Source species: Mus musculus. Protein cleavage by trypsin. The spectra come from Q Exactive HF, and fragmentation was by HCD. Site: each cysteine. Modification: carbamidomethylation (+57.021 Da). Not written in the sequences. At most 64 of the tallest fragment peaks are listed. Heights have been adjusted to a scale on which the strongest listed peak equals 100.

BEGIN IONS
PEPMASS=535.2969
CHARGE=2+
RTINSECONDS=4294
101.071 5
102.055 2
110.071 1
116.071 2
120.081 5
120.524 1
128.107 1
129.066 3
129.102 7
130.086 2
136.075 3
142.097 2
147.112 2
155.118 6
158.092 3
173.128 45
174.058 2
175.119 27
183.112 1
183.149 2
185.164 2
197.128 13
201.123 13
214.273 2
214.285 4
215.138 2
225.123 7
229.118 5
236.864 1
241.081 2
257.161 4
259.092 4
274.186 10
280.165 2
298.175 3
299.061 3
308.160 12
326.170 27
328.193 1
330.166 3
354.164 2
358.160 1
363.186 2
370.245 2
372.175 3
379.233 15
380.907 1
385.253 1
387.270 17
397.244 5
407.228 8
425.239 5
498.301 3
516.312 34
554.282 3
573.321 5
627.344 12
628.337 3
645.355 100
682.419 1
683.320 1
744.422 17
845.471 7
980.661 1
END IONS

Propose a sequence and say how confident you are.
(-17.03)-QITVEELVR
Estimated confidence: confident, 99%

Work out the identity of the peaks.
y5 at 645.36; internal TV-CO at 173.13; y4 at 516.31; b3 at 326.17; y1 at 175.12; y3 at 387.27; y6 at 744.42; internal TV at 201.12; a2 at 197.13; y5-H2O at 627.34; b3-H2O at 308.16; y2 at 274.19; b4-H2O at 407.23; y7 at 845.47; b2 at 225.12; internal VE at 229.12; b4 at 425.24; immonium Q at 101.07; a4 at 397.24; internal EE at 259.09; y2-NH3 at 257.16; a3 at 298.18; internal EEL at 372.18; y4-H2O at 498.30; b5 at 554.28; y1-NH3 at 158.09; internal TVE at 330.17; internal IT at 215.14; y3-NH3 at 370.25; internal EE-H2O at 241.08; immonium E at 102.06; internal EEL-H2O at 354.16; internal VEE at 358.16; internal TV-H2O at 183.11; b6 at 683.32